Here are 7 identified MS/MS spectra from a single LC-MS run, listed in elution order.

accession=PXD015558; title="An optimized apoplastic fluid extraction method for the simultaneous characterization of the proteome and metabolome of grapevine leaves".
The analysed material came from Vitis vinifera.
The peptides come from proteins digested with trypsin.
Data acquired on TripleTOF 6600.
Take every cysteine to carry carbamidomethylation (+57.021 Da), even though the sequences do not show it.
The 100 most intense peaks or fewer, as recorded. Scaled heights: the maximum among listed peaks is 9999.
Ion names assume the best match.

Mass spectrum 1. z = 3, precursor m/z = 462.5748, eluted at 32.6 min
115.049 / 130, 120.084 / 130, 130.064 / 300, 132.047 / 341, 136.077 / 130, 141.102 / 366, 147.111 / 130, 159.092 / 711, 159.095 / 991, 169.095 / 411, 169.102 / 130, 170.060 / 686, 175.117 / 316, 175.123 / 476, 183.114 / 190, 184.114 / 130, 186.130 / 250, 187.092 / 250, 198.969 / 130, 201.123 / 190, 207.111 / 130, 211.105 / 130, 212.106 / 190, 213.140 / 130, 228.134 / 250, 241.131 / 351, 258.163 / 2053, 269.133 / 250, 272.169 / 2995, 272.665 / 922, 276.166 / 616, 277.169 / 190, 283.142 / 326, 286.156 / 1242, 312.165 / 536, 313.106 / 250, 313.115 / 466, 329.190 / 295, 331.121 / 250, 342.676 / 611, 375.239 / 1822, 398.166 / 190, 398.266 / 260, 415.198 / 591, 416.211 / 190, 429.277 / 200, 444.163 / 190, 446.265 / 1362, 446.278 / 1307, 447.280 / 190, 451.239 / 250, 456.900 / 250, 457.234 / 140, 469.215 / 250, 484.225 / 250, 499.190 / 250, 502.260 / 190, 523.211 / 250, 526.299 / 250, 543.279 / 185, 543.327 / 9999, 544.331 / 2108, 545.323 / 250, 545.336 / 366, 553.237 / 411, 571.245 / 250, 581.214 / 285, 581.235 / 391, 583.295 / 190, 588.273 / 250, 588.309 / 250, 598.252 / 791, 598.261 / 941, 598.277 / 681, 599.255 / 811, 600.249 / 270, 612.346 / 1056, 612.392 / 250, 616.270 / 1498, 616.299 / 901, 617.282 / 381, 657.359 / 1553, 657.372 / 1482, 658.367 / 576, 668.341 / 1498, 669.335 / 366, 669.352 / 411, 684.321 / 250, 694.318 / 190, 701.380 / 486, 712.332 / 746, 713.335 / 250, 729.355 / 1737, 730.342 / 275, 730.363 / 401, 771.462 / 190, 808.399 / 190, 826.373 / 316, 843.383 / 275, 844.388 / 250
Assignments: 175.117 -> y1 +R; 276.166 -> y2 +T; 375.239 -> y3 +V; 446.278 -> y4 +A; 543.327 -> y5 +P; 272.169 -> y5(2+); 657.372 -> y6 +N; 329.190 -> y6(2+); 286.156 -> b2 +WV; 415.198 -> b3 +E; 616.270 -> b5 +SN; 729.355 -> b6 +I; 843.383 -> b7 +N; 526.299 -> y5-17; 484.225 -> b4-18; 598.261 -> b5-18; 599.255 -> b5-17; 712.332 -> b6-17; 826.373 -> b7-17; 258.163 -> a2; 588.273 -> a5; 456.900 -> precursor-17(3+); 141.102 -> int. PA-28; 169.095 -> int. PA; 183.114 -> int. VT-18; 201.123 -> int. VT; 212.106 -> int. NP; 228.134 -> int. NI; 283.142 -> int. NPA; 313.115 -> int. ESN-18; 331.121 -> int. ESN; 159.092 -> W immonium; 272.665 -> y5(2+) 13C; 277.169 -> y2 13C; 447.280 -> y4 13C; 457.234 -> precursor-17(3+) 13C; 544.331 -> y5 13C; 545.336 -> y5 13C2; 600.249 -> b5-17 13C; 617.282 -> b5 13C; 658.367 -> y6 13C; 713.335 -> b6-17 13C; 730.363 -> b6 13C; 844.388 -> b7 13C
Top candidate: WVESNINPAVTR - 0.90
Formula: C61H96N18O19
Monoisotopic mass: 1384.7099 Da
Precursor mass error: -5.3 ppm
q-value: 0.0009

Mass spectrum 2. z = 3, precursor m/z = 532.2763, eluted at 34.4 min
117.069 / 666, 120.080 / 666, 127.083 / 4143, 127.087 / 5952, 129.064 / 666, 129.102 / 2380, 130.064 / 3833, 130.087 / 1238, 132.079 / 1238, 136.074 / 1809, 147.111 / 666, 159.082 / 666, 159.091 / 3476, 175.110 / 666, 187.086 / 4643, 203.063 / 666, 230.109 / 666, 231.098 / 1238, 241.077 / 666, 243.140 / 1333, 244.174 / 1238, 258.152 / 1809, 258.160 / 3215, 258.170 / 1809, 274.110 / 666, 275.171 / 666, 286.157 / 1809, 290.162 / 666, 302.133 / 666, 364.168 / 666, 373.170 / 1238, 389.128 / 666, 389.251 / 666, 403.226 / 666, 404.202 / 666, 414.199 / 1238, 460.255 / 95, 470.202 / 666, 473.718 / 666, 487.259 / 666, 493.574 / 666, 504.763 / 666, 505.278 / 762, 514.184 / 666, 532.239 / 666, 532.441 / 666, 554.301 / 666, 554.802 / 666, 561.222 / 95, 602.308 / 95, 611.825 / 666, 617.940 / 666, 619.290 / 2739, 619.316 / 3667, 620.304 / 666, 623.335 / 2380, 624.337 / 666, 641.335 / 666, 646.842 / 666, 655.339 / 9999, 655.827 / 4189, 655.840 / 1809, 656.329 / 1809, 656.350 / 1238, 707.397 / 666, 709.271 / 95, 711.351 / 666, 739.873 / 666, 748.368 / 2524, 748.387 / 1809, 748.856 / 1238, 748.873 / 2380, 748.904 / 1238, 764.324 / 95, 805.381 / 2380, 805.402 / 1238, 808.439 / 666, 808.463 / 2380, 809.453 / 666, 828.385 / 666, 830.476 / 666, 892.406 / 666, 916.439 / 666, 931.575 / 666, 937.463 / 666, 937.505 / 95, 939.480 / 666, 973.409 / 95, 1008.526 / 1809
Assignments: 147.111 -> y1 +K; 389.251 -> y3 +LE; 460.255 -> y4 +A; 623.335 -> y5 +Y; 808.463 -> y7 +GK; 937.463 -> y8 +E; 1008.526 -> y9 +A; 504.763 -> y9(2+); 554.301 -> y10(2+) +V; 611.825 -> y11(2+) +D; 655.339 -> y12(2+) +S; 748.368 -> y13(2+) +W; 286.157 -> b2 +VW; 373.170 -> b3 +S; 129.102 -> y1-18; 130.087 -> y1-17; 258.152 -> y2-18; 130.064 -> y2-17(2+); 646.842 -> y12-17(2+); 739.873 -> y13-17(2+); 470.202 -> b4-18; 258.160 -> a2; 302.133 -> int. SDV; 136.074 -> Y immonium; 159.091 -> W immonium; 554.802 -> y10(2+) 13C; 624.337 -> y5 13C; 655.840 -> y12(2+) 13C; 656.350 -> y12(2+) 13C2; 748.873 -> y13(2+) 13C; 809.453 -> y7 13C
Top candidate: VWSDVAEGKYALEK - 0.99
Formula: C73H111N17O23
Monoisotopic mass: 1593.8039 Da
Precursor mass error: +2.0 ppm
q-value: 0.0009

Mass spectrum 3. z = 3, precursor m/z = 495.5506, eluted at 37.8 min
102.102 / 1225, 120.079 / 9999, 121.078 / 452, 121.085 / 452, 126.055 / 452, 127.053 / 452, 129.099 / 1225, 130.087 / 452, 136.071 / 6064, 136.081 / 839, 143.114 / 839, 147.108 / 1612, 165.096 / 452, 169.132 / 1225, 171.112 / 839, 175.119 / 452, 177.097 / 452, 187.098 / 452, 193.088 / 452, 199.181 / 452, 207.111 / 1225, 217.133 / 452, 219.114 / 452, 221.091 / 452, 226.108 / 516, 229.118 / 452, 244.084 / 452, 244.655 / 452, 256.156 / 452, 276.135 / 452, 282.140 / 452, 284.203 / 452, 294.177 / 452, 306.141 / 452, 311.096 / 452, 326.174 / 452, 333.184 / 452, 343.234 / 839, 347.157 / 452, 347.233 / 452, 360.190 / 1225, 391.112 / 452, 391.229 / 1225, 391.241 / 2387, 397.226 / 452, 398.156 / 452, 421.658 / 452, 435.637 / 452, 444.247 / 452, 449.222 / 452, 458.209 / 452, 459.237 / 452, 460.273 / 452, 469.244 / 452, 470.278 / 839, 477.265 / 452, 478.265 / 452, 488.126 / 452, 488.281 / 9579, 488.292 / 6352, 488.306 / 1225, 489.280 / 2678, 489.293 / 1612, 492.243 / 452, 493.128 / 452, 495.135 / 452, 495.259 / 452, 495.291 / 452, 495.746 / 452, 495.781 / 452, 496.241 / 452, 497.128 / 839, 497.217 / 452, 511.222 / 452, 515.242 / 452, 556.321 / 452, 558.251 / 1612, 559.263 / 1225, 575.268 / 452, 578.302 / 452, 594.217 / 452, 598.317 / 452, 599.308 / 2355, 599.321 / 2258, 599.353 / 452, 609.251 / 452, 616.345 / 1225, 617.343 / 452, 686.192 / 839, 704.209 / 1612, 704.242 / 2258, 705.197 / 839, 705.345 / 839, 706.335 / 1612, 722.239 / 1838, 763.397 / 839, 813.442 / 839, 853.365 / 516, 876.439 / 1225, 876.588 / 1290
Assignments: 147.108 -> y1 +K; 294.177 -> y2 +F; 391.229 -> y3 +P; 488.292 -> y4 +P; 244.655 -> y4(2+); 616.345 -> y5 +Q; 763.397 -> y6 +F; 244.084 -> b2 +QD; 391.112 -> b3 +M(ox); 722.239 -> b6 +DDT; 129.099 -> y1-18; 130.087 -> y1-17; 470.278 -> y4-18; 599.321 -> y5-17; 488.126 -> b4-18; 704.209 -> b6-18; 705.197 -> b6-17; 120.079 -> F immonium; 121.085 -> F immonium 13C; 489.293 -> y4 13C; 617.343 -> y5 13C
Top candidate: QDM(ox)DDTFQPPFK - 0.99
Formula: C65H93N15O23S
Monoisotopic mass: 1483.6289 Da
Precursor mass error: +0.7 ppm
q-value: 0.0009

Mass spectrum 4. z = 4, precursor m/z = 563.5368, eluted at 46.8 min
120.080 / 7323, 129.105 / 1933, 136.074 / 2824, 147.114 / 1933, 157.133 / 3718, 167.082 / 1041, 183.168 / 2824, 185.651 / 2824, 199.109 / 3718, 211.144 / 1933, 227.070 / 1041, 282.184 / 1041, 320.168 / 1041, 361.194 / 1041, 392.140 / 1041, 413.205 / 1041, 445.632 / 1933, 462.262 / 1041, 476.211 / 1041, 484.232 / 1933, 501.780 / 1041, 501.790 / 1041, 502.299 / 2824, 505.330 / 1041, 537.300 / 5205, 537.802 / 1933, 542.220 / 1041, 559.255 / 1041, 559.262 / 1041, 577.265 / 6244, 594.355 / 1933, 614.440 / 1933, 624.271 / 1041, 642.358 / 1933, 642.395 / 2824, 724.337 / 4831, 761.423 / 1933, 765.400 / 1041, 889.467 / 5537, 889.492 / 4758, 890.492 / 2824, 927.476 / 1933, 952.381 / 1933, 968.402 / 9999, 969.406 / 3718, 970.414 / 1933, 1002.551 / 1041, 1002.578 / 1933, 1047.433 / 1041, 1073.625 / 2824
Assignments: 147.114 -> y1 +K; 761.423 -> y6; 889.467 -> y8 +GA; 1002.551 -> y9 +I; 501.780 -> y9(2+); 1073.625 -> y10 +A; 537.300 -> y10(2+); 642.358 -> y12(2+) +PI; 199.109 -> b2 +TP; 577.265 -> b5 +TNY; 724.337 -> b6 +F; 968.402 -> b8 +ED; 129.105 -> y1-18; 559.255 -> b5-18; 1047.433 -> b9-18; 559.262 -> precursor-17(4+); 211.144 -> int. PI; 282.184 -> int. PIA; 476.211 -> int. PTNY; 120.080 -> F immonium; 136.074 -> Y immonium; 537.802 -> y10(2+) 13C; 969.406 -> b8 13C; 970.414 -> b8 13C2
Top candidate: TPTNYFEDPIAIGAFHAMKK - 0.90
Formula: C104H155N25O29S
Monoisotopic mass: 2250.1143 Da
Precursor mass error: +1.7 ppm
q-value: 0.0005
From protein: Cucumisin (VIT_13s0019g02490, F6HNS9)

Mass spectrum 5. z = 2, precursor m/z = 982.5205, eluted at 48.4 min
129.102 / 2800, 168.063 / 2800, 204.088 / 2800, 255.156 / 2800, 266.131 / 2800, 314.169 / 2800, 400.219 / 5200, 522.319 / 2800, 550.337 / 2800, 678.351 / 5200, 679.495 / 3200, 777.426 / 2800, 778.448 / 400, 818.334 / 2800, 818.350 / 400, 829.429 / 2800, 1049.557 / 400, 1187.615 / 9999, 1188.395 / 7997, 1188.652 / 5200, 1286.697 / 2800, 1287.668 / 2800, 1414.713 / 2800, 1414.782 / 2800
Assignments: 400.219 -> y3 +QPR; 1187.615 -> y9; 1286.697 -> y10 +V; 1414.782 -> y11 +Q; 314.169 -> b3 +AIE; 678.351 -> b6 +VHQ; 777.426 -> b7 +V
Top candidate: AIEVHQVPWYIIDQPR - 0.90
Formula: C92H138N24O24
Monoisotopic mass: 1963.0316 Da
Precursor mass error: -2.6 ppm
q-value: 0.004

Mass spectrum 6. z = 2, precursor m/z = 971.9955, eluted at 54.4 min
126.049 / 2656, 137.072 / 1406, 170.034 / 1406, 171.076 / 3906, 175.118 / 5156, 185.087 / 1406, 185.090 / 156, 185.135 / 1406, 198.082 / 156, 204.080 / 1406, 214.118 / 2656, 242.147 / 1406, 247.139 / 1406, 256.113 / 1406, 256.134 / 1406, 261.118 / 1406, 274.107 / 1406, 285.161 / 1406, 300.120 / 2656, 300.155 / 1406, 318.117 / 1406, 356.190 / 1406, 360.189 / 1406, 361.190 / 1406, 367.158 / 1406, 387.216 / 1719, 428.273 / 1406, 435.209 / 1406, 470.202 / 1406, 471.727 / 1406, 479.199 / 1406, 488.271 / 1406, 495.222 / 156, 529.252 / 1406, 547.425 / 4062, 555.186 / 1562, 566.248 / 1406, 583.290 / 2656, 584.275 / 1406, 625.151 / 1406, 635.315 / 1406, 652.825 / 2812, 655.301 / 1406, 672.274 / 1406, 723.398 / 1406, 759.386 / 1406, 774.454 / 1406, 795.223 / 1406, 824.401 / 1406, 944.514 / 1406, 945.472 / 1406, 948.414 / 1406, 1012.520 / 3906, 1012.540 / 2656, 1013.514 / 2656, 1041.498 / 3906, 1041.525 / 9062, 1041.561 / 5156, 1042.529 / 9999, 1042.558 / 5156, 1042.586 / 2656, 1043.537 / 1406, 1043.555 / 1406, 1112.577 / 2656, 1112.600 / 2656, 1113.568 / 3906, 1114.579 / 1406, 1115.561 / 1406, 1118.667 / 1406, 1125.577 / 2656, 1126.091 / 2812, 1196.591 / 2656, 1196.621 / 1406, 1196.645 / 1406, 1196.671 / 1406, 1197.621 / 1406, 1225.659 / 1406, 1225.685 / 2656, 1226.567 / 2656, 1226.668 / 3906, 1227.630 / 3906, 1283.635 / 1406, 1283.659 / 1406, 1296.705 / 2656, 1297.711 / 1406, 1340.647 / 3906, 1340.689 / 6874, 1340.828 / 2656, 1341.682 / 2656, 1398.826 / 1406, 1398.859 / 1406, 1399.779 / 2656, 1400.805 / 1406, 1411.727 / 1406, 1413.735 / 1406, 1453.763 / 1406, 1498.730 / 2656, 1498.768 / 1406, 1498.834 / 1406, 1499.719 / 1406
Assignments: 175.118 -> y1 +R; 723.398 -> y6; 824.401 -> y7 +T; 1012.520 -> y9 +ST; 1125.577 -> y10 +L; 1196.621 -> y11 +A; 1283.659 -> y12 +S; 1340.689 -> y13 +G; 1453.763 -> y14 +I; 435.209 -> y3-17; 635.315 -> y5-17; 1013.514 -> y9 13C; 1197.621 -> y11 13C; 1341.682 -> y13 13C
Top candidate: FSPSAIGSALSTTASLYNR - 0.90
Formula: C85H135N23O29
Monoisotopic mass: 1941.9796 Da
Precursor mass error: -1.6 ppm
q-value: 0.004

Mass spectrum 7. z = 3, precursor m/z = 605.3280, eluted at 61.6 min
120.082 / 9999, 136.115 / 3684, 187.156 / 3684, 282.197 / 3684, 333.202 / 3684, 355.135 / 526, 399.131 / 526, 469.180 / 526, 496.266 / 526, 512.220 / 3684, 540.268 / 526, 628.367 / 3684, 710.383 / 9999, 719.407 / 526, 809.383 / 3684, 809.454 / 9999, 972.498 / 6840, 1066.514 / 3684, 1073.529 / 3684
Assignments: 333.202 -> y3 +SVK; 496.266 -> y4 +Y; 710.383 -> y6 +DV; 809.454 -> y7 +V; 972.498 -> y8 +Y; 1073.529 -> y9 +T; 628.367 -> b6; 540.268 -> b5-17; 120.082 -> F immonium
Top candidate: QFPLAAITYVDVYSVK - 0.90
Formula: C87H132N18O24
Monoisotopic mass: 1812.9662 Da
Precursor mass error: -2.2 ppm
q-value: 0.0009
From protein: GDSL esterase/lipase (VitviT2T_000615, A0ABY9BCZ8)